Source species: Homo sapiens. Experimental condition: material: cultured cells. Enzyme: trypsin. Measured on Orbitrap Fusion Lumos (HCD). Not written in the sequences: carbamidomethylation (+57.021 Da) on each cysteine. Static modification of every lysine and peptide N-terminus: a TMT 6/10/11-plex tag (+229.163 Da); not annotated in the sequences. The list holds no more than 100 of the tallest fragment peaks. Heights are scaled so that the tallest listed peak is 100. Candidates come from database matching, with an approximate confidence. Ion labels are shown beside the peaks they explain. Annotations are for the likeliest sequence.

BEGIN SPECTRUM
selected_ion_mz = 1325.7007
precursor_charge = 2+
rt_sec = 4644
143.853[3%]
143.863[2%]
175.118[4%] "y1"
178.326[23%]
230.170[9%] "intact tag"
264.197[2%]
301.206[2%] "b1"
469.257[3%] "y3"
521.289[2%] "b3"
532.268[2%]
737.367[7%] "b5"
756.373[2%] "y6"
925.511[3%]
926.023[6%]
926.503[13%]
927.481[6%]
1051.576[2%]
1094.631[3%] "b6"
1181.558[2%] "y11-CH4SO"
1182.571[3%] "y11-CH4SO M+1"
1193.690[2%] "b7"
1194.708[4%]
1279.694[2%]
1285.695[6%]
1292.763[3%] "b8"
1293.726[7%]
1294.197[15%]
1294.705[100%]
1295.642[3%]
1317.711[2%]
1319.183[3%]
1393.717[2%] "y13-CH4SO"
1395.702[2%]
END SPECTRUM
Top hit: AGYTDKVVIGM[Oxidation]DVAASEFFR (90%)
Calculated monoisotopic mass: 2649.3878 Da
Precursor error: -0.4 ppm
Explained intensity: 18%
Cleavages seen: 9 of 19
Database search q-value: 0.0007
From protein: Alpha-enolase (ENO1, P06733)
Position in protein: 234-253
Species: Homo sapiens
Neutral mass: 2649.387 Da
Stretches of unproven order: G2-Y3, T4-D5, I9-A14, A15-E17